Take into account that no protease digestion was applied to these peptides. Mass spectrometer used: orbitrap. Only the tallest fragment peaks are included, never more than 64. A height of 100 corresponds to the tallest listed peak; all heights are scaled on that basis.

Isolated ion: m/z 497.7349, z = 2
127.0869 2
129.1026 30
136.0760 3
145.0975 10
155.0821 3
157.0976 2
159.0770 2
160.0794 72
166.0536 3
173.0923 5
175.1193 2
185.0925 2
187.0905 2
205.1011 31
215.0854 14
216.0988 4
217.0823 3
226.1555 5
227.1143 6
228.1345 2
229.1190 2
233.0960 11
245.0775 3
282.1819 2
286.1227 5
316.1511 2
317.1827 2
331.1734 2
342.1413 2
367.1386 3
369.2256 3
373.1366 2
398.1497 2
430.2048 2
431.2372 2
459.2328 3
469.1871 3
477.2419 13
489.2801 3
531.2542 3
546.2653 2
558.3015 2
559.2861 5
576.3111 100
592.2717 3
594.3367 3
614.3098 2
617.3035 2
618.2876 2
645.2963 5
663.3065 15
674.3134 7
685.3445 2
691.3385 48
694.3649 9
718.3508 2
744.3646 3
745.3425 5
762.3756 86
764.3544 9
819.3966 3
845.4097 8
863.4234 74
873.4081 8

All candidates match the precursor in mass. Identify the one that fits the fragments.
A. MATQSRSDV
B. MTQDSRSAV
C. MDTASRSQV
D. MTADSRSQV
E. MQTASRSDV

MTADSRSQV, option D. The b and y ion matches total 2 for A, 3 for B, 3 for C, 6 for D and 1 for E.

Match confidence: 0.99
Matched peaks: internal-TA-28 at 145.0975; internal-TA-18 at 155.0821; internal-TA at 173.0923; a2 at 205.1011; b2-18 at 215.0854; internal-SQ at 216.0988; y2-18 at 228.1345; y2-17 at 229.1190; b2 at 233.0960; b3-18 at 286.1227; y3-17 at 316.1511; internal-SRS at 331.1734; internal-ADSR at 430.2048; internal-SRSQ at 459.2328; y4 at 489.2801; y5-18 at 558.3015; y5-17 at 559.2861; y5 at 576.3111; y6-17 at 674.3134; y6 at 691.3385; y7-18 at 744.3646; y7-17 at 745.3425; y7 at 762.3756; y8-18 at 845.4097; y8 at 863.4234